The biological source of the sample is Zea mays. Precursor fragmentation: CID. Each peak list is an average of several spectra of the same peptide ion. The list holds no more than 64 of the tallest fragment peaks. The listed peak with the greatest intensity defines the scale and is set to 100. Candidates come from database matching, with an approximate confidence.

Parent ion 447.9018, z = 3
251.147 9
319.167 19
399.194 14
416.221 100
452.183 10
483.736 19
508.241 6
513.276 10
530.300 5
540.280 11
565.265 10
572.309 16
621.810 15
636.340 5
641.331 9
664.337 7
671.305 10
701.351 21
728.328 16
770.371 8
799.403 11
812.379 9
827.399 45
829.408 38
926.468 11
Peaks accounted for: 251.147: int(LH), 319.167: y3, 399.194: y4-NH3, 416.221: y4, 452.183: int(HQEG), 483.736: y9(2+), 508.241: int(LHQE), 513.276: b4, 540.280: y10(2+), 572.309: y6, 621.810: y11(2+), 641.331: b5, 701.351: y7, 770.371: b6, 799.403: a7, 812.379: y8-NH3, 827.399: b7, 829.408: y8, 926.468: b8
Top candidate: VYLHQEGVPGSR
Assignment confidence: confident, 99%
Chemical formula: C59H92N18O18; Explained intensity: 88%; Cleavages seen: 9 of 11; Residues the ladder does not order: G10-R12